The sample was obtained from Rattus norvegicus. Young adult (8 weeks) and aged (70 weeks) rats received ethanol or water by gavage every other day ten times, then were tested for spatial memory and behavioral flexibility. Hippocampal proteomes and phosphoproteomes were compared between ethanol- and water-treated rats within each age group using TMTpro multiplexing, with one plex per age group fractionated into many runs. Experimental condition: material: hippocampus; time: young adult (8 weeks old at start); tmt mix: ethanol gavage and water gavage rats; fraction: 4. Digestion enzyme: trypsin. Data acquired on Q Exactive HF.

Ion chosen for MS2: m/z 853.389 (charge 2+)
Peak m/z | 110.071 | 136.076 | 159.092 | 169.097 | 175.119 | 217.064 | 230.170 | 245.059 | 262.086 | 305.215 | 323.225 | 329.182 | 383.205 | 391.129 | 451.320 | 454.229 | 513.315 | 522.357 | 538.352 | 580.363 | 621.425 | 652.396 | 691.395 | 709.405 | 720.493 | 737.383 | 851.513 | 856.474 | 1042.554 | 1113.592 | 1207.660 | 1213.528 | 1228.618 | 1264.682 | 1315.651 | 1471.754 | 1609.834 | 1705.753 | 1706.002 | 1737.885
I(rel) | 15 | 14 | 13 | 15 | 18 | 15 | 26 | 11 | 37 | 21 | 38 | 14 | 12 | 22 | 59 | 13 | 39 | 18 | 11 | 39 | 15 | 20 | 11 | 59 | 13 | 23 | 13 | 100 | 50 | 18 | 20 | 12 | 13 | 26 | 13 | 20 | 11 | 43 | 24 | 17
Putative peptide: M(+15.99)NESDAWFEEK(+304.21), near certain, 99%
Elemental formula: C68[13C]7H109N15[15N]2O26S | Calculated monoisotopic mass: 1704.7626 Da | Matched intensity: 48% | Cleavages seen: 9 of 10 | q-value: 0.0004 | Order not shown by the fragments: M1-N2
What each peak is: 159.092 is imm(W), 245.059 is b2-NH3, 262.086 is b2, 305.215 is whole tag, 391.129 is b3, 451.320 is y1, 580.363 is y2, 691.395 is y3-H2O, 709.405 is y3, 856.474 is y4, 1042.554 is y5, 1113.592 is y6, 1228.618 is y7, 1315.651 is y8